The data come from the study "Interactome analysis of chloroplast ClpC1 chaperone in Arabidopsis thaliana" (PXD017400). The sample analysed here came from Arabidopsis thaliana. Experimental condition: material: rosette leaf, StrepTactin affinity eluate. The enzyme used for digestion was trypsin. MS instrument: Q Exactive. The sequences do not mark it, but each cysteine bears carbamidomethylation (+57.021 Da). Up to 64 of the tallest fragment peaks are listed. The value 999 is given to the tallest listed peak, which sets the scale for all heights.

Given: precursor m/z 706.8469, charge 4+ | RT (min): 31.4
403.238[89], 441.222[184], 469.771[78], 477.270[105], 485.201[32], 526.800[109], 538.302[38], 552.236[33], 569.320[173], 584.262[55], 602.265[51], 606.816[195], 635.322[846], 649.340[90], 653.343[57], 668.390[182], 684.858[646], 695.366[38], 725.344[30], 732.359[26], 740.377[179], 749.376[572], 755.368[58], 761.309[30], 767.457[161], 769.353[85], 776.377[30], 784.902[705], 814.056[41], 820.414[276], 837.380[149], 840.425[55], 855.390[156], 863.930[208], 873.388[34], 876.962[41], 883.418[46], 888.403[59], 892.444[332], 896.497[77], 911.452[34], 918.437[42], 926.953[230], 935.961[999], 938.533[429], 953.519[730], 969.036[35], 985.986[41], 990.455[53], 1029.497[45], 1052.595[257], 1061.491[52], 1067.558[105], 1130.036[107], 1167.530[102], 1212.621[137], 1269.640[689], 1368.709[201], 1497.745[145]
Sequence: FGVVYSDSVSGSAAEVGCVGEVVKHER [high, 99%]
Modified residues: only the fixed ones
Bond coverage: 19 of 26
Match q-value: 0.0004
Observed mass: 2823.358 Da
Stretches of unproven order: F1-V4, S6-S8, H25-R27
Fragment annotation: 403.238 b4, 441.222 y3, 477.270 y8++, 526.800 y9++, 569.320 y4, 606.816 y10++, 635.322 y11++, 668.390 y5, 684.858 y12++, 740.377 y13-H2O++, 749.376 y13++, 767.457 y6, 776.377 y14-NH3++, 784.902 y14++, 820.414 y15++, 837.380 b8-H2O, 855.390 b8, 863.930 y16++, 892.444 y17++, 896.497 y7, 926.953 y18-H2O++, 935.961 y18++, 953.519 y8, 1052.595 y9, 1130.036 y22++, 1167.530 b12-H2O, 1212.621 y10, 1269.640 y11, 1368.709 y12, 1497.745 y13